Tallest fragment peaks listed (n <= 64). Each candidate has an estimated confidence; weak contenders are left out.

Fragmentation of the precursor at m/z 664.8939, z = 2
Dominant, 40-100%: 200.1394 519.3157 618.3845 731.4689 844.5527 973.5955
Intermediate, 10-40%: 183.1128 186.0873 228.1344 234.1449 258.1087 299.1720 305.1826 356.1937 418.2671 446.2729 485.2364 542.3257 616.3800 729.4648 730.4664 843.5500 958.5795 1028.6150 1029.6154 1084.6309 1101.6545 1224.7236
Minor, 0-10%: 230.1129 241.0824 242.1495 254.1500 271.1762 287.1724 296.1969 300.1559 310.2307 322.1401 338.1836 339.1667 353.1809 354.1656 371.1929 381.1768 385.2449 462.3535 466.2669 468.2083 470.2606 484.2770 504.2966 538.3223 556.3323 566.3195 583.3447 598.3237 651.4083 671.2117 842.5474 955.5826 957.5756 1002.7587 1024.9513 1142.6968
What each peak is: 200.1394 is a2 | 228.1344 is b2 | 230.1129 is int QE-CO | 234.1449 is y2 | 242.1495 is int LQ | 258.1087 is int QE | 287.1724 is y3-H2O | 305.1826 is y3 | 338.1836 is b3-H2O | 339.1667 is b3-NH3 | 353.1809 is int LQE-H2O | 356.1937 is b3 | 371.1929 is int LQE | 385.2449 is int VTLA | 418.2671 is y4 | 468.2083 is b4-NH3 | 484.2770 is int LQEL | 485.2364 is b4 | 519.3157 is y5 | 542.3257 is y10-H2O++ | 598.3237 is b5 | 618.3845 is y6 | 731.4689 is y7 | 844.5527 is y8 | 955.5826 is y9-H2O | 973.5955 is y9 | 1084.6309 is y10-NH3 | 1101.6545 is y10
Possible identities:
  NLQELLVTLASK (prob. 99%)
PTMs: none | Calculated monoisotopic mass: 1327.7711 Da | Precursor error: +1.6 ppm | Protein's organism: Chlorobaculum tepidum | Order not fixed by the main ion series: N1-L2, S11-K12
Likely co-fragmented peptide: ANIADLLGIGTRL, 2+, precursor 663.89. Ions: 186.0873 is b2 | 299.1720 is b3 | 446.2729 is y4 | 616.3800 is y6 | 729.4648 is y7 | 842.5474 is y8 | 957.5756 is y9 | 1028.6150 is y10

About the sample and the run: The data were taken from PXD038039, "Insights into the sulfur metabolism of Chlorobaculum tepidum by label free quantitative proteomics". The biological source of the sample is Chlorobaculum tepidum TLS. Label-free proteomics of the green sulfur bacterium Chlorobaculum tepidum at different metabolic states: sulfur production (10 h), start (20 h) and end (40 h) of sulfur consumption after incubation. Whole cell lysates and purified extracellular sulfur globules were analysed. Protease: trypsin. The fragmentation method was HCD.